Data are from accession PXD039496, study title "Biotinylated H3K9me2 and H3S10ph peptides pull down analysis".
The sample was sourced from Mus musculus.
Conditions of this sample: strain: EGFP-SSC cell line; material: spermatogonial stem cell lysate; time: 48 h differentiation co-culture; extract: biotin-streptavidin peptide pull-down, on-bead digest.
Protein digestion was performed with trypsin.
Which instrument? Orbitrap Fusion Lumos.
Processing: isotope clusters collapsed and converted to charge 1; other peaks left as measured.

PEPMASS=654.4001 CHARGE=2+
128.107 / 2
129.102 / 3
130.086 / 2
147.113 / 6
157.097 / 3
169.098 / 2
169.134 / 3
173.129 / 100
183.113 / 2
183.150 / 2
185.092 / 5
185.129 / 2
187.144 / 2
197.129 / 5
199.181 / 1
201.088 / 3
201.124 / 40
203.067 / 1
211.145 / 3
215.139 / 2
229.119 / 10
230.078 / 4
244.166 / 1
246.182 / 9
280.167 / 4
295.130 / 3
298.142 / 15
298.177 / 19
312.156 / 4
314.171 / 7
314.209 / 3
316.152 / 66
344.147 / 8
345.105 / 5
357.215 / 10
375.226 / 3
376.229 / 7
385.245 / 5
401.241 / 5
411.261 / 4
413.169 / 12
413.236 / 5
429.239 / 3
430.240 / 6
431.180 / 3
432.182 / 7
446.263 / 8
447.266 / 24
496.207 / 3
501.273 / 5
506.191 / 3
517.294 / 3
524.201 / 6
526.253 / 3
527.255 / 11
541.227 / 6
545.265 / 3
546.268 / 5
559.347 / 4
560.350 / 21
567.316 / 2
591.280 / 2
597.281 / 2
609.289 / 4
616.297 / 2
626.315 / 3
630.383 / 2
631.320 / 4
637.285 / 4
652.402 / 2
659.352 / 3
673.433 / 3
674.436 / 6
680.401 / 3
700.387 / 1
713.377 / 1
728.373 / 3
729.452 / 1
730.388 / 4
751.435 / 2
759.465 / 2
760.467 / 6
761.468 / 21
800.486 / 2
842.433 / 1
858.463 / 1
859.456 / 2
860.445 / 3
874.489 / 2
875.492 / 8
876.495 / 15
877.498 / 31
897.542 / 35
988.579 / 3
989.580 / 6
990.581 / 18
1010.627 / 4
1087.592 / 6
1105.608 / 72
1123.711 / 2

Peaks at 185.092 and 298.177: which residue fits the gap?
That is a gap of 113.085, so it matches leucine or isoleucine (L/I) (residue mass 113.084).

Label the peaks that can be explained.
129.102 -> y1-H2O, 130.086 -> y1-NH3, 147.113 -> y1, 157.097 -> a2, 185.092 -> b2, 201.124 -> y2-NH3, 280.167 -> b3-H2O, 298.177 -> b3, 314.209 -> y3-NH3, 411.261 -> b4, 517.294 -> y5, 630.383 -> y6, 729.452 -> y7, 800.486 -> y8, 897.542 -> y9, 1010.627 -> y10, 1123.711 -> y11

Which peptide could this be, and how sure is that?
{"SPLLPAVLEGLAK": "99%"}

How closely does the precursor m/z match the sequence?
The calculated value is m/z 654.4003, and the resulting error is -0.3 ppm.

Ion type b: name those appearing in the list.
b2, b3 and b4.

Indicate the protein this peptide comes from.
Nucleolar complex protein 3 homolog (Noc3l, Q8VI84), residues 511 to 523.

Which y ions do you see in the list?
y1, y5, y6, y7, y8, y9, y10 and y11.